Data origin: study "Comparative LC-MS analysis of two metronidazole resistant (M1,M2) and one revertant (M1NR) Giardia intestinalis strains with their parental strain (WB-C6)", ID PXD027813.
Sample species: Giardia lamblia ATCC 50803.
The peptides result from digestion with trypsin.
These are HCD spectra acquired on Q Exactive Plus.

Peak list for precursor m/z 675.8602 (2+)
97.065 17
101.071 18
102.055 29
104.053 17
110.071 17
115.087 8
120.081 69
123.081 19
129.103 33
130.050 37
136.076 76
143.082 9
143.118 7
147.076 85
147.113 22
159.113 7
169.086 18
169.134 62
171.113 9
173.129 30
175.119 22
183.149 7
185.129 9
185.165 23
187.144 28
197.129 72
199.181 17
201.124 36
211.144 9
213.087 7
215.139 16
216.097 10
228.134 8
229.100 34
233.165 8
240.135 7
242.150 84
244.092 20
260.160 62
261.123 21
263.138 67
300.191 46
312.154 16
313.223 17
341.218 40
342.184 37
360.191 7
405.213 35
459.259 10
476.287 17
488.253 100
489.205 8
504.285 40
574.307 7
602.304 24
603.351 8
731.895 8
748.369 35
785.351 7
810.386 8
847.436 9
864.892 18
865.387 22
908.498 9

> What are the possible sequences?
AAVVYVPYPMLQ
Confidence: confident

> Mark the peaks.
101.07 -> immonium Q | 104.05 -> immonium M | 115.09 -> a2 | 130.05 -> y1-NH3 | 136.08 -> immonium Y | 143.08 -> b2 | 147.08 -> y1 | 242.15 -> b3 | 260.16 -> y2 | 313.22 -> a4 | 341.22 -> b4 | 342.18 -> int(PML) | 360.19 -> int(YVP) | 459.26 -> int(VYVP) | 476.29 -> a5 | 488.25 -> y4 | 504.29 -> b5 | 602.30 -> int(PYPML) | 603.35 -> b6 | 748.37 -> y6 | 847.44 -> y7